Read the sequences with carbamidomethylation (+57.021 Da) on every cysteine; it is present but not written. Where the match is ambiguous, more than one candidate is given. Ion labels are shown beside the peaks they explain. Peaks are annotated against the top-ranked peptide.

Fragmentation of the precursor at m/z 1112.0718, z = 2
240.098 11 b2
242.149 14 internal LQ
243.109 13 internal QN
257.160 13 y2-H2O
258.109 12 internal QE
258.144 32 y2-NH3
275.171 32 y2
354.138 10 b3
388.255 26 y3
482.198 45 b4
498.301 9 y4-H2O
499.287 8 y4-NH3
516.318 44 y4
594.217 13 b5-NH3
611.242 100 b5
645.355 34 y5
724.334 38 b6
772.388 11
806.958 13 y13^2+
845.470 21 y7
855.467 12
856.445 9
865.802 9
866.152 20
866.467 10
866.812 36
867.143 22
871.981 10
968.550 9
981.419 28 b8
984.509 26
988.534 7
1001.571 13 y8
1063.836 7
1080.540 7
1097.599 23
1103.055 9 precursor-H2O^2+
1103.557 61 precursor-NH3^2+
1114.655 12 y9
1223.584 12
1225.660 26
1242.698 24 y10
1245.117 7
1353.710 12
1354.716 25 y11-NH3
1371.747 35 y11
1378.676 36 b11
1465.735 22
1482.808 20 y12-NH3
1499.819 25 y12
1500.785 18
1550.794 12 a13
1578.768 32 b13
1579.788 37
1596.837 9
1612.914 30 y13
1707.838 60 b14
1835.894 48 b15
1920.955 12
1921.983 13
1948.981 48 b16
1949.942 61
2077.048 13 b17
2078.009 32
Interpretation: (-17.03)-QQNQELQEQLRSLEQLQK - 99%
Elemental formula: C93H155N29O34 | Calculated monoisotopic mass: 2222.1291 Da | Measured neutral mass: 2222.129 Da

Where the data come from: The sample material stems from Homo sapiens. Sample details: strain: U2OS; treatment: hydroxyurea; time: 24 h; extract: His10-SUMO-2 conjugate purification (denaturing). Proteolysis: trypsin. The spectra were recorded with HCD fragmentation.